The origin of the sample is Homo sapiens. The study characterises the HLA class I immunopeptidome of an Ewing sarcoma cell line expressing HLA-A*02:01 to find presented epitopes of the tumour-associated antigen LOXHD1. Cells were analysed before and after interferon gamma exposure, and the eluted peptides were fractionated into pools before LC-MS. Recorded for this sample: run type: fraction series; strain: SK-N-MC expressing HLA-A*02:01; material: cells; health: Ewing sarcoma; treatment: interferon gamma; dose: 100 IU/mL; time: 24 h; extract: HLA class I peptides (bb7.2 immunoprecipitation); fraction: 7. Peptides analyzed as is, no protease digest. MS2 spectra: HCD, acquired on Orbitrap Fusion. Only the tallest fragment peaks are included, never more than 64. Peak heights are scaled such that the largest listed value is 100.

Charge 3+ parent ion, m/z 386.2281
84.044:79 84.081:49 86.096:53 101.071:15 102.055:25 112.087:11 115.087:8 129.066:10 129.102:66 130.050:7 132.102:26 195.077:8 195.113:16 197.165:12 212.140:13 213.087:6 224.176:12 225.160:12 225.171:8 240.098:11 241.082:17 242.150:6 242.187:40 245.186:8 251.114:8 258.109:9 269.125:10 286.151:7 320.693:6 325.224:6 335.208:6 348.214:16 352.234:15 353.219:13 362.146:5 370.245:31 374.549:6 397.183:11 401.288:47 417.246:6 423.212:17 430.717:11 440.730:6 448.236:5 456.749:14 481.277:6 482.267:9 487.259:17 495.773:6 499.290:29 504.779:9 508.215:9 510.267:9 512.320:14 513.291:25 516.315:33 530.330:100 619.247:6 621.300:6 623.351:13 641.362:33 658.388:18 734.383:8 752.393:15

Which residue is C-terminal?
Leucine or isoleucine, L/I.

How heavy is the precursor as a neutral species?
1155.662 Da, found by subtracting 1.00728 from the m/z and multiplying the difference by 3.

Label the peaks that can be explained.
132.102: y1 +L
245.186: y2 +L
401.288: y3 +R
530.330: y4 +E
658.388: y5 +Q
242.187: b2 +KL
370.245: b3 +Q
499.290: b4 +E
456.749: b7^2 +QER
513.291: b8^2 +L
512.320: y4-H2O
641.362: y5-NH3
320.693: y5-H2O^2
224.176: b2-H2O
225.160: b2-NH3
352.234: b3-H2O
353.219: b3-NH3
481.277: b4-H2O
448.236: b7-NH3^2
504.779: b8-NH3^2
240.098: int. QE-H2O
242.150: int. LQ
258.109: int. QE
286.151: int. ER
84.044: imm E-H2O
84.081: imm K-NH3
86.096: imm L/I
101.071: imm Q
102.055: imm E
112.087: imm R-NH3

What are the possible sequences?
KLQEQERLL
Confidence in the match: confident, 99%
Next best: none in contention

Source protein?
Guanylate-binding protein 2 (GBP2, P32456), residues 551 to 559.

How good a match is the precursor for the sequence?
theoretical_mz=386.2277; error=+1.1 ppm.